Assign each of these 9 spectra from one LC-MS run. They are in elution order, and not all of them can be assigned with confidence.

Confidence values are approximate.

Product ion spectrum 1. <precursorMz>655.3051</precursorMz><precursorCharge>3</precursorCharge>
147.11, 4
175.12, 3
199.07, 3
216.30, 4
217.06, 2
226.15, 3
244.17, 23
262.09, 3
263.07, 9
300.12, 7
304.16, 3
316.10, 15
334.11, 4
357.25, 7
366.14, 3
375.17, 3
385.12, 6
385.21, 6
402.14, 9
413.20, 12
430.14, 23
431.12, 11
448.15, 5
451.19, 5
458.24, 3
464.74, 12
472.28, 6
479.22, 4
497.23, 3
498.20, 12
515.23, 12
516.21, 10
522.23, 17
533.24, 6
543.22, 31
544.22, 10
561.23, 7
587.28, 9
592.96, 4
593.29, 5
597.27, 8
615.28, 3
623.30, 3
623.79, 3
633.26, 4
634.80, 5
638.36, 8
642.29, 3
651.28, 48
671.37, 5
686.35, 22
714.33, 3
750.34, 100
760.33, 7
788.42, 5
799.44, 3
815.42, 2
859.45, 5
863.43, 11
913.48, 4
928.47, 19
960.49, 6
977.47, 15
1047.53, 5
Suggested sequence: DGPP[+15.9949]GPP[+15.9949]GSNGAP[+15.9949]GSP[+15.9949]GISGPK [0.30]
Peak annotations: 147.11 y1, 226.15 y2-H2O, 244.17 y2, 464.74 y10++, 671.37 y7, 815.42 y9, 928.47 y10

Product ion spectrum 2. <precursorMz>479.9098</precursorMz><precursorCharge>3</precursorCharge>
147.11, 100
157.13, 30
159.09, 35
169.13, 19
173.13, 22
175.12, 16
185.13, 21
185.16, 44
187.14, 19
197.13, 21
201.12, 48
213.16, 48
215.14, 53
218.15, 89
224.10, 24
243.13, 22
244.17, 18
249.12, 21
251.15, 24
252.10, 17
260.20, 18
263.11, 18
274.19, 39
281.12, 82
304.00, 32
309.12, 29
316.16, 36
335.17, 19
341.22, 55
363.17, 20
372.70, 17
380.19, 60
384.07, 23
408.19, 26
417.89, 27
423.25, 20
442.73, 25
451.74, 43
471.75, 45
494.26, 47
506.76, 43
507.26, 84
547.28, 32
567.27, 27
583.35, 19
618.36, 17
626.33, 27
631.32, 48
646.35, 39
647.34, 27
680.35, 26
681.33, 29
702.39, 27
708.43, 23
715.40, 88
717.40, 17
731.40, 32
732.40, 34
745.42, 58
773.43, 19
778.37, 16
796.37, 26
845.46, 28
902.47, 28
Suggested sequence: GD[-18.0106]GPVQGTIHFEAK [0.65]; alternatively GDGPVQGT[-18.0106]IHFEAK [0.05]
Peak annotations (first sequence): 147.11 y1, 201.12 y2-NH3, 218.15 y2, 252.10 internal D[-18.0106]GP, 281.12 a4, 309.12 b4, 316.16 y5++, 380.19 a5, 408.19 b5, 442.73 y8-H2O++, 451.74 y8++, 494.26 y4, 506.76 y9-H2O++, 507.26 y9-NH3++, 631.32 y5, 845.46 y7, 902.47 y8

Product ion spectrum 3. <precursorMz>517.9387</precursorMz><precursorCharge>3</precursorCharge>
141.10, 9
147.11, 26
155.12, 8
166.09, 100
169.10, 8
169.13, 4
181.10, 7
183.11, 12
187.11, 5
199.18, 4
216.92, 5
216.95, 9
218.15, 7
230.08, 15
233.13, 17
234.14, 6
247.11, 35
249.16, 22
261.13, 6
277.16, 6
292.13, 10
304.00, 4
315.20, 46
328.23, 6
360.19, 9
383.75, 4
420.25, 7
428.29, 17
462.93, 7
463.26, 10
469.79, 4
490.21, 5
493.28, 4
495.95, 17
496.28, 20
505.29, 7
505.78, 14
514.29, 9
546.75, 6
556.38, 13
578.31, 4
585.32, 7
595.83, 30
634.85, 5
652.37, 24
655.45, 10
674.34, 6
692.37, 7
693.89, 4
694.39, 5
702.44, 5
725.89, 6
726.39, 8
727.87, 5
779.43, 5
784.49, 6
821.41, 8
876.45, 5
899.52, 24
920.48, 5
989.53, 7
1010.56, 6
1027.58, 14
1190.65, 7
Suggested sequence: PADSQDVHELLLSK [0.90]
Modified residues: none
Calculated mass: 1550.7940 Da
Peak annotations: 141.10 a2, 147.11 y1, 169.10 b2, 234.14 y2, 420.25 y7++, 469.79 y8++, 490.21 b9++, 546.75 b10++, 634.85 y11++, 692.37 y12++, 702.44 y6, 727.87 y13++

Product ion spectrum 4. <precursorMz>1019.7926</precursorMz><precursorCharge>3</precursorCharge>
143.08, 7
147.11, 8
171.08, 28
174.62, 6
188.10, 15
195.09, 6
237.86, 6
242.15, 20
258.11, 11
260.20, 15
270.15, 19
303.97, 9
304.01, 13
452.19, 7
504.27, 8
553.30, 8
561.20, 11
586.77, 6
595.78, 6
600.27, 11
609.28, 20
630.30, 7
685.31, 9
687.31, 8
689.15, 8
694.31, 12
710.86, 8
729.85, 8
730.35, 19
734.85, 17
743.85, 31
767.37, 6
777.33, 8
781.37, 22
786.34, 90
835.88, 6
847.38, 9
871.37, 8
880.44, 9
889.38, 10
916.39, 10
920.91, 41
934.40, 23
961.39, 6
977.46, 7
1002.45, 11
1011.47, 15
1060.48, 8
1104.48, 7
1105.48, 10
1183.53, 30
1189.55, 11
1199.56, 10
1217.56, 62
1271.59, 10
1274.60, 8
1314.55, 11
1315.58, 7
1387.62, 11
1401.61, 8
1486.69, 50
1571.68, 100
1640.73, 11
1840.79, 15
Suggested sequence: GHP[+15.9949]GSP[+15.9949]GPAGSP[+15.9949]GLP[+15.9949]GVP[+15.9949]GSMGDMVNYDEIK [0.65]
Peak annotations: 143.08 internal P[+15.9949]G-CO, 147.11 y1, 171.08 internal P[+15.9949]G, 195.09 b2, 258.11 internal P[+15.9949]GS, 260.20 y2, 270.15 internal P[+15.9949]GV, 452.19 b5, 504.27 y4, 561.20 internal P[+15.9949]GSMGD, 600.27 b14-H2O++, 609.28 b14++, 685.31 b16-H2O++, 694.31 b16++, 734.85 b17-H2O++, 743.85 b17++, 777.33 y14-H2O++, 781.37 y6, 786.34 y14++, 835.88 y15++, 847.38 b10, 880.44 y7, 916.39 b11-H2O, 920.91 y17++, 934.40 b11, 977.46 y18++, 1011.47 y8, 1104.48 b13, 1183.53 y10, 1189.55 a14, 1199.56 b14-H2O, 1217.56 b14, 1314.55 y11, 1387.62 b16, 1401.61 y12, 1486.69 b17, 1571.68 y14, 1840.79 y17

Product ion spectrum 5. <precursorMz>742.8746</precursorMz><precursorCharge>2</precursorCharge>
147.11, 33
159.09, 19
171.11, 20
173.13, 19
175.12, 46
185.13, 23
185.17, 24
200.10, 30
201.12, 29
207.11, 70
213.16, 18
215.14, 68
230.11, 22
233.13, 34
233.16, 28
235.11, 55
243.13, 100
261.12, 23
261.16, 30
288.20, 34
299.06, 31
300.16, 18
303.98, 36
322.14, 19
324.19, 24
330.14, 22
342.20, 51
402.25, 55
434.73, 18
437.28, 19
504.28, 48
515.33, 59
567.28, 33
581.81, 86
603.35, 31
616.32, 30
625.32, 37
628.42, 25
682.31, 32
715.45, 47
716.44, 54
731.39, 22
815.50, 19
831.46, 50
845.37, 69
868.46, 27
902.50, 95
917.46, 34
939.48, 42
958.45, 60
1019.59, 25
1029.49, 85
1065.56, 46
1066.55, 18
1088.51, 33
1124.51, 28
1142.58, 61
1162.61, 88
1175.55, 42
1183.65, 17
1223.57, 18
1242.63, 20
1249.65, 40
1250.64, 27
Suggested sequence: AYSPYADLVSEIR at M+1 [0.99]
Modified residues: none
Calculated mass: 1482.7355 Da
Peak annotations: 175.12 y1, 207.11 a2, 235.11 b2, 288.20 y2, 300.16 internal ADL, 322.14 b3, 504.28 y4, 581.81 y10++, 603.35 y5, 616.32 y11-H2O++, 625.32 y11++, 831.46 y7, 902.50 y8, 1065.56 y9, 1162.61 y10, 1249.65 y11

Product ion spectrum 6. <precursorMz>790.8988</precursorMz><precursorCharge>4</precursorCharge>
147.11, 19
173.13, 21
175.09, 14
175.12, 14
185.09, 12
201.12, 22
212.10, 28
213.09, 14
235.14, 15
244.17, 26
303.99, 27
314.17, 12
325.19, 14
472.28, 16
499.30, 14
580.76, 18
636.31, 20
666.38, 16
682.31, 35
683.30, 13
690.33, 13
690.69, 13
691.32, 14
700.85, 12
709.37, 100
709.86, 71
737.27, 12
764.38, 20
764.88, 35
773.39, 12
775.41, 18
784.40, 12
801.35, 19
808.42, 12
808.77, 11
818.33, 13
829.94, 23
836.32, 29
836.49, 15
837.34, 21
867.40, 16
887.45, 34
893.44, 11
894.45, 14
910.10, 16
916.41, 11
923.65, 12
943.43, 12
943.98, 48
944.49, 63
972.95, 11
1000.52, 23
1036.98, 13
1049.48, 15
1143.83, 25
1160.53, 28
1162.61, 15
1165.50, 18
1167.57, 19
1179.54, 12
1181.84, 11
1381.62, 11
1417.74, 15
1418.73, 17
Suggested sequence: DSGEGYQVPNIILDIQPGGNHVIEDSHKK at M+1 [0.90]
Modified residues: none
Calculated mass: 3158.5633 Da
Peak annotations: 147.11 y1, 212.10 internal PGG, 325.19 internal QVP, 499.30 y4, 666.38 internal PNIILD, 700.85 y13-NH3++, 709.37 y13++, 737.27 b7, 764.38 y14-H2O++, 764.88 y14-NH3++, 773.39 y14++, 775.41 y21+++, 818.33 b8-H2O, 829.94 y15++, 887.45 y16++, 943.98 y17++, 1000.52 y18++, 1160.53 b11, 1162.61 y21++, 1417.74 y13, 1418.73 y13 iso1

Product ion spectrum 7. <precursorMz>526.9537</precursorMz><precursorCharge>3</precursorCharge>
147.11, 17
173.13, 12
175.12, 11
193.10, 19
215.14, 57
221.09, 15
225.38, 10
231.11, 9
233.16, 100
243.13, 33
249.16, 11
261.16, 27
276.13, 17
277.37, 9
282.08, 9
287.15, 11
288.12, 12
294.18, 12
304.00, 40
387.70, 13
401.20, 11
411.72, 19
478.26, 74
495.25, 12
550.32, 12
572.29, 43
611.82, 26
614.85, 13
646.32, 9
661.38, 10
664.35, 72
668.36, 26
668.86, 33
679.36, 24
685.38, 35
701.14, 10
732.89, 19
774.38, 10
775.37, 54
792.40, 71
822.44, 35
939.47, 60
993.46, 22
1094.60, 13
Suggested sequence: LELSEALHLGPGWR at M+1 [0.99]
Modified residues: none
Calculated mass: 1576.8362 Da
Peak annotations: 175.12 y1, 215.14 a2, 243.13 b2, 288.12 internal SEA, 401.20 internal LSEA, 411.72 y7++, 572.29 b5, 611.82 y11++, 668.36 y12++, 668.86 y12++ iso1, 685.38 y6, 732.89 y13++, 822.44 y7

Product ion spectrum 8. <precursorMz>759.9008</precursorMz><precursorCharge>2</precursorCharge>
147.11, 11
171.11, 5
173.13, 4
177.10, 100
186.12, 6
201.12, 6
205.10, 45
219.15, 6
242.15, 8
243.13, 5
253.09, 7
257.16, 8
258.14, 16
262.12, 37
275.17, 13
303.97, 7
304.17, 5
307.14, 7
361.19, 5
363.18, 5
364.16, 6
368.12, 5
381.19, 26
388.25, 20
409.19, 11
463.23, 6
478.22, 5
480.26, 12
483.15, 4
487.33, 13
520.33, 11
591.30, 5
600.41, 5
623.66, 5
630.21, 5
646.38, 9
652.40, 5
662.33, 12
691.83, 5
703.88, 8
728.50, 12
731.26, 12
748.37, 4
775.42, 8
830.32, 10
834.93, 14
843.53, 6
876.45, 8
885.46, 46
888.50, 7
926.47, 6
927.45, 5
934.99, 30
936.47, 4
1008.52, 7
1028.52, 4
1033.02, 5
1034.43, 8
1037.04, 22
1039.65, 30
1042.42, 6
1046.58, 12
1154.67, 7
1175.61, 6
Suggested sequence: ETLESALIALDSEK [0.90]
Modified residues: none
Calculated mass: 1517.7825 Da
Peak annotations: 147.11 y1, 258.14 y2-H2O, 363.18 y3, 478.22 y4, 591.30 y5, 662.33 y6, 775.42 y7, 888.50 y8, 1046.58 y10, 1175.61 y11

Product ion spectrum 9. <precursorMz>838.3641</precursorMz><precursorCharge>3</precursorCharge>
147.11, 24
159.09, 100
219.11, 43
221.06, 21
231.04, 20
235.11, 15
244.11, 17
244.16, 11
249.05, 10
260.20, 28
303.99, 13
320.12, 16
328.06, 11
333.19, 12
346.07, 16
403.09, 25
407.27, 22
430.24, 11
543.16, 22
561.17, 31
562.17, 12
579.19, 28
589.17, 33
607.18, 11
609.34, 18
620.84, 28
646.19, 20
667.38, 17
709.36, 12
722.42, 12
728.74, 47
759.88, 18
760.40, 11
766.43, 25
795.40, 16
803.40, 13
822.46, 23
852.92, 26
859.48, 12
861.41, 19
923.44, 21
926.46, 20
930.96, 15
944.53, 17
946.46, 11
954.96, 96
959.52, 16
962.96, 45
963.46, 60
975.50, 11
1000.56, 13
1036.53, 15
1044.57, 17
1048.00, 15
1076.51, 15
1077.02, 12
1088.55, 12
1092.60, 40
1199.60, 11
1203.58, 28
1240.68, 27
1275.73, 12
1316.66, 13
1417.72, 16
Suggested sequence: C[+39.9949]SDGW[+15.9949]GFDATTLDEHGNMLFLK [0.75]
Peak annotations: 147.11 y1, 159.09 imm W, 231.04 b2, 260.20 y2, 320.12 internal GFD, 328.06 b3-H2O, 346.07 b3, 403.09 b4, 407.27 y3, 709.36 y12++, 759.88 y13++, 795.40 y14++, 822.46 y7, 852.92 y15++, 926.46 y16++, 946.46 y17-NH3++, 954.96 y17++, 959.52 y8, 1088.55 y9, 1203.58 y10, 1316.66 y11, 1417.72 y12

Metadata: Sample source (organism): Bos taurus. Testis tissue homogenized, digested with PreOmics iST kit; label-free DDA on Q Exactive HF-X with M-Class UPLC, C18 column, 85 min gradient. Digestion: trypsin. MS2 fragmentation method: HCD.